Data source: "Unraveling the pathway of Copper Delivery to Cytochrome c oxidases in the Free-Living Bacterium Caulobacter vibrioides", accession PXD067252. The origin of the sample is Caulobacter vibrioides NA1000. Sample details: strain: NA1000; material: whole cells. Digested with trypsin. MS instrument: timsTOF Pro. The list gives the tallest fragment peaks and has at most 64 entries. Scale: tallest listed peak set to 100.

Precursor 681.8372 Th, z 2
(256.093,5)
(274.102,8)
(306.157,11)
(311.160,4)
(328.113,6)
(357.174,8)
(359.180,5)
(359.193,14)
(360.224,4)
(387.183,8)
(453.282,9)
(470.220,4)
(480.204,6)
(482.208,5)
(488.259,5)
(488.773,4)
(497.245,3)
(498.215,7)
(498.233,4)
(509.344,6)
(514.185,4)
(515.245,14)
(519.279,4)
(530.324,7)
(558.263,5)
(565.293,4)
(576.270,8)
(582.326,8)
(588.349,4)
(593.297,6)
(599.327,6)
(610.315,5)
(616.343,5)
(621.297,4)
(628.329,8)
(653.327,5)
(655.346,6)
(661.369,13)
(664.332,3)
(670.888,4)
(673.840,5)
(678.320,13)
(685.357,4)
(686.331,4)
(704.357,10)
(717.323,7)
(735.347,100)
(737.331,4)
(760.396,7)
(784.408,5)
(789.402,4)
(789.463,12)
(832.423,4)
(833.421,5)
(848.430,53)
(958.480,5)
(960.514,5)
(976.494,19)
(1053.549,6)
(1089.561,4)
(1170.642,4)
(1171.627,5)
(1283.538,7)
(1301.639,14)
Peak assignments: 256.093 -> b3-H2O, 274.102 -> b3, 306.157 -> y2, 357.174 -> int(DIQ), 359.193 -> a4, 387.183 -> b4, 497.245 -> b5-H2O, 498.215 -> b5-NH3, 515.245 -> b5, 610.315 -> b6-H2O, 621.297 -> y5, 628.329 -> b6, 653.327 -> y12++, 678.320 -> y6, 685.357 -> b7, 717.323 -> y7-H2O, 735.347 -> y7, 848.430 -> y8, 958.480 -> y9-H2O, 976.494 -> y9, 1089.561 -> y10
Rank 1: GTDIQLGGSIDMR
Match confidence: 0.99
Modified residues: none
Theoretical neutral mass: 1361.6609 Da
Intensity explained: 55%
Backbone bonds with an ion: 8 of 12
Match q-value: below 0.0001
Source protein: Protein translocase subunit SecA (secA, B8H392)
Residues: 510-522
Order taken from the database: T2-D3, S9-D11, M12-R13